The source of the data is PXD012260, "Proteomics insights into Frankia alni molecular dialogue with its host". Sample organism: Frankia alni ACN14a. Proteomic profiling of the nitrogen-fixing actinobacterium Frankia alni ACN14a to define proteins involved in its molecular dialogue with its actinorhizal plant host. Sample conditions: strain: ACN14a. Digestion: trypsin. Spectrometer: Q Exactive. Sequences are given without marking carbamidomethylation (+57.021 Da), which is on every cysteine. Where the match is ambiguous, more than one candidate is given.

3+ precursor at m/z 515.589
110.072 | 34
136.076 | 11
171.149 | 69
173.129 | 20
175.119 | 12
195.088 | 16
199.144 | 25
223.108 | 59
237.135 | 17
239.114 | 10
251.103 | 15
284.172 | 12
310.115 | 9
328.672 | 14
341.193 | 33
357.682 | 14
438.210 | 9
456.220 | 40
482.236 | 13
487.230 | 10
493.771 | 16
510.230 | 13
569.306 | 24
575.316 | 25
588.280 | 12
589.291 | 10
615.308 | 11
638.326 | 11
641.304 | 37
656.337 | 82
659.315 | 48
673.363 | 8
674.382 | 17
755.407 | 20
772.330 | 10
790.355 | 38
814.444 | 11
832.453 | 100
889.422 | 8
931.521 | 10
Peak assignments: y2 +HK at 284.172, y3 +G at 341.193, y4 +D at 456.220, y5 +L at 569.306, y6 +S at 656.337, y6++ at 328.672, y7 +V at 755.407, b2 +SY at 251.103, b4 +VH at 487.230, b5 +T at 588.280, b6 +A at 659.315, b7 +M at 790.355, b8 +V at 889.422, y4-H2O at 438.210, y6-H2O at 638.326, y11-H2O++ at 589.291, b6-H2O at 641.304, a2 at 223.108, internal GH at 195.088, internal VH at 237.135, internal HT at 239.114, internal DGH at 310.115, Imm-H at 110.072, Imm-Y at 136.076
Potential peptides: {"SYVHTAMVSLDGHK": "99%"}
Mods: none
Elemental formula: C67H105N19O21S
Monoisotopic mass: 1543.7453 Da
Share of listed intensity explained: 61%
Bonds covered: 10 of 13
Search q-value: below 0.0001
Species: Frankia alni
Order taken from the database: S1-Y2, V3-H4, H13-K14